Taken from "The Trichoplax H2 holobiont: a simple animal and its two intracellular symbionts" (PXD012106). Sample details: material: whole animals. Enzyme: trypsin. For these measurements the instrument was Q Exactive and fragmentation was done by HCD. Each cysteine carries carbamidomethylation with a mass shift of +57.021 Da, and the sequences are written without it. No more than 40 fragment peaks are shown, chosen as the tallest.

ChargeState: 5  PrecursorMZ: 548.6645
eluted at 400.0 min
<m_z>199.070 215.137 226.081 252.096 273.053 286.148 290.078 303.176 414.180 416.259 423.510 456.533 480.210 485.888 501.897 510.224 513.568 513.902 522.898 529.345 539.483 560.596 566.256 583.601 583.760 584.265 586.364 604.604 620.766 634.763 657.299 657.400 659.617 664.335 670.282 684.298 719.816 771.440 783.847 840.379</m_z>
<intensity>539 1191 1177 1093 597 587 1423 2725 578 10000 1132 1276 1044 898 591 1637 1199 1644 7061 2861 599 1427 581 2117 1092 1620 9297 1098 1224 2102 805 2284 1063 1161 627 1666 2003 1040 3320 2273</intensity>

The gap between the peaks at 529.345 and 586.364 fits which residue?
The separation is 57.019, consistent with glycine (G) at residue mass 57.021.

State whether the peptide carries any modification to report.
The answer is yes: oxidation on M2.

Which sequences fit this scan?
HM(ox)FTHFDQAHVAQLCENAGLLQR
ID confidence: 99%

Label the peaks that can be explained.
  303.176 y2+
  416.259 y3+
  529.345 y4+
  586.364 y5+
  657.400 y6+
  771.440 y7+
  670.282 b5+
  634.763 b10++
  423.510 b10+++
  684.298 b11++
  456.533 b11+++
  719.816 b12++
  480.210 b12+++
  783.847 b13++
  522.898 b13+++
  840.379 b14++
  560.596 b14+++
  286.148 y2-NH3+
  290.078 int CE

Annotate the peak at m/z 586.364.
The ion at m/z 586.364 is y5+, corresponding to the last 5 residues (GLLQR), charge 1+.

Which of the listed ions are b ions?
b5, b10, b11, b12, b13 and b14.